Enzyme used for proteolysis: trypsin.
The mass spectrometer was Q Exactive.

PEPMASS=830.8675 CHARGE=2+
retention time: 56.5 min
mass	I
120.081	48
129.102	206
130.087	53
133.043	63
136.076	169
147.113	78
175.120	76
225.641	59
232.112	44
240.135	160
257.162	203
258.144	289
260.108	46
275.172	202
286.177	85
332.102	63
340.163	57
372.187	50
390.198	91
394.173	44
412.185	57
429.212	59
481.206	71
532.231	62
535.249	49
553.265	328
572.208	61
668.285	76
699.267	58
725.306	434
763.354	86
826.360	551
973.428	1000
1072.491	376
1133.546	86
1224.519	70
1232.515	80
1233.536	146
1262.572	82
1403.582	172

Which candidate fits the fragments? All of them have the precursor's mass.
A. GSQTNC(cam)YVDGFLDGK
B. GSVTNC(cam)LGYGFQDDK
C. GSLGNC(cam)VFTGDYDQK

Choice C, GSLGNC(cam)VFTGDYDQK.

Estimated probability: 99%
What each peak is: y1 (147.113), y2 (275.172), y3 (390.198), y4 (553.265), y5 (668.285), y6 (725.306), y7 (826.360), y8 (973.428), y9 (1072.491), y10 (1232.515), y12 (1403.582), b3 (258.144), b5 (429.212), y1-H2O (129.102), y1-NH3 (130.087), y2-H2O (257.162), y3-H2O (372.187), y4-H2O (535.249), b3-H2O (240.135), b5-NH3 (412.185), b6-NH3 (572.208), int. C(cam)V-CO (232.112), int. C(cam)V (260.108), int. GNC(cam) (332.102), F immonium (120.081), C(cam) immonium (133.043), Y immonium (136.076)